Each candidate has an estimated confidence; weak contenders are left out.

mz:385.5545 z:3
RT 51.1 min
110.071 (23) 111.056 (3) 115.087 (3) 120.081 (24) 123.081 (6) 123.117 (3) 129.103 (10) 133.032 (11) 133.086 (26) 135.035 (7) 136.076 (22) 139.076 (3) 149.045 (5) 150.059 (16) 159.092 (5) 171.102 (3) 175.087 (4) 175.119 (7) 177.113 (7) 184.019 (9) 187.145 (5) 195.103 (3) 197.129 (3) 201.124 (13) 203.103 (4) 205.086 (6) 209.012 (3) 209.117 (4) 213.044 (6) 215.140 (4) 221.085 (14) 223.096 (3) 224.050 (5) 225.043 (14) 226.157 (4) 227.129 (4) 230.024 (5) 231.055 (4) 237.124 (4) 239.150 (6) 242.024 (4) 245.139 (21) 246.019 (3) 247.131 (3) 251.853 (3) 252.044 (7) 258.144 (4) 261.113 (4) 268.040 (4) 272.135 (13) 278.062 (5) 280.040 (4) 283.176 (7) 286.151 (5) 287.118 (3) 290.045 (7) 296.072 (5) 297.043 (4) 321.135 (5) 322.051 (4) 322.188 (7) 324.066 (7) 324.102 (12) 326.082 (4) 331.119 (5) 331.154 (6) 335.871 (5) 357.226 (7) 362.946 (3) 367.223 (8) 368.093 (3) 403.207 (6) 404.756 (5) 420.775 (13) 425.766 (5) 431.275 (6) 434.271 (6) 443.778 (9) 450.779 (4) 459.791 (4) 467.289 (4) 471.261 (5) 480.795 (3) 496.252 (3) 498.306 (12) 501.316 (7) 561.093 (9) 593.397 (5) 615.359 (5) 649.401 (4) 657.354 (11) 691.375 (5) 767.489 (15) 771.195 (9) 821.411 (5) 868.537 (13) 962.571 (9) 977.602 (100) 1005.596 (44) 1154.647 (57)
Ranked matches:
1) RDLLIRTHM (98%)
Molecular formula: C49H87N17O13S
Calculated mass: 1153.6390 Da
Intensity explained: 36%
From protein: Septin-9 (SEPTIN9, Q9UHD8)
Residues the ladder does not order: R1-D2, I5-R6
Peak assignments: imm(H) 110.071, y1 150.059, b2 272.135, y2 287.118, a3 357.226, b7-18^2 425.766, b4 498.306, y5 657.354, b6 767.489, b7 868.537, a8 977.602, b8 1005.596, prec 1154.647

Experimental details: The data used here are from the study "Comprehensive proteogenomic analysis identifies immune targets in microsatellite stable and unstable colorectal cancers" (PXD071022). The analysed material came from Homo sapiens. Conditions of this sample: material: primary tumor tissue (colon); clinical group: colorectal adenocarcinoma; extract: HLA class I peptides (W6/32 immunoprecipitation). Enzyme field: none; sample not digested. The spectra were recorded on Orbitrap Ascend.